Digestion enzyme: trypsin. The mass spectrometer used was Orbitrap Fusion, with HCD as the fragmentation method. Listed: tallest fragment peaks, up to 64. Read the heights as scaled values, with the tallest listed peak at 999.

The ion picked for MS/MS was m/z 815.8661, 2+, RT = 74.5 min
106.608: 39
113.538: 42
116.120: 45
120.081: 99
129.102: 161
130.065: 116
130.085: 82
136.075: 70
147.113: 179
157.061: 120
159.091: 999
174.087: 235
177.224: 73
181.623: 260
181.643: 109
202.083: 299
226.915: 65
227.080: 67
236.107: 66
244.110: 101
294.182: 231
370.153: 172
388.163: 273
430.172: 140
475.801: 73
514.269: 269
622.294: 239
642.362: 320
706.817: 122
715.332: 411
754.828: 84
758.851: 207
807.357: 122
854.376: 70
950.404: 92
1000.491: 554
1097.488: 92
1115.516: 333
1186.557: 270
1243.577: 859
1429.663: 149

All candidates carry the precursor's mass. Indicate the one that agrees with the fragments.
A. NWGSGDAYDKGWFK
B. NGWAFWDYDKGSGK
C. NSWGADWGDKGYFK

Option C. b and y ions matched to peaks: 4 for A, 2 for B and 14 for C.

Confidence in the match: secure, 99%
Peak identities: 120.081 (immonium F), 129.102 (y1-H2O+), 130.085 (y1-NH3+), 136.075 (immonium Y), 147.113 (y1+), 159.091 (immonium W), 174.087 (a2+), 202.083 (b2+), 244.110 (internal WG), 294.182 (y2+), 370.153 (b3-H2O+), 388.163 (b3+), 430.172 (internal WGAD), 514.269 (y4+), 622.294 (y11++), 642.362 (y5+), 706.817 (y12-NH3++), 715.332 (y12++), 758.851 (y13++), 807.357 (precursor-NH3++), 1000.491 (y8+), 1115.516 (y9+), 1186.557 (y10+), 1243.577 (y11+), 1429.663 (y12+)